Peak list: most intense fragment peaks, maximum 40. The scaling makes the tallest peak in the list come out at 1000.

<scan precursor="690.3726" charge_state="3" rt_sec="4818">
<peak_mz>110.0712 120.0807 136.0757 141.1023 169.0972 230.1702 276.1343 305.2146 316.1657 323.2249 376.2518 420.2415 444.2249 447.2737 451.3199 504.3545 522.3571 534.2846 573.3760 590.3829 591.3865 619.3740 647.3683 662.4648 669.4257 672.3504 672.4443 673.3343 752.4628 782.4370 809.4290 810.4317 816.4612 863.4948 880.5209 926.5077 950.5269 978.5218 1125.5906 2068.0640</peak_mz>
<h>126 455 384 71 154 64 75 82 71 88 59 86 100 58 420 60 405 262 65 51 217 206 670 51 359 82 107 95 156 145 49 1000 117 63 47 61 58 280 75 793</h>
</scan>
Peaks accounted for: b4 = 810.4317, b3 = 647.3683, immonium F = 120.0807, y1 = 451.3199, y2 = 522.3571, immonium Y = 136.0757, y3 = 669.4257, b6 = 978.5218, b2 = 534.2846, a3 = 619.3740, y4-CH4SO = 752.4628, internal PA = 169.0972, a4 = 782.4370, y4 = 816.4612, internal PAFQ = 444.2249, b1 = 420.2415, whole tag = 305.2146, b7 = 1125.5906, internal FQ = 276.1343, internal PAF = 316.1657, internal PA-CO = 141.1023, a6 = 950.5269, y5-CH4SO = 880.5209
Rank 1: (+304.21)-DNIYPAFQM(+15.99)FAK(+304.21)
Est. probability: 0.99
Runners-up: none close
Modifications: a TMTpro tag on the N-terminus, oxidation on M9 and a TMTpro tag on K12
Elemental formula: C84[13C]14H147N17[15N]4O25S
Calculated mass: 2068.0949 Da
Backbone bonds with an ion: 10 of 11

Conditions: Taxonomy: Rattus norvegicus. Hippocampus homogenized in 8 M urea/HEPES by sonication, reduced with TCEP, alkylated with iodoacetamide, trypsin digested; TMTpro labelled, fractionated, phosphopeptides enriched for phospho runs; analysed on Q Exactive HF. Experimental condition: material: hippocampus; time: aged (70 weeks old at start); tmt mix: ethanol gavage and water gavage rats; fraction: 10. Enzymatic digestion was performed using trypsin. The instrument used was Q Exactive HF.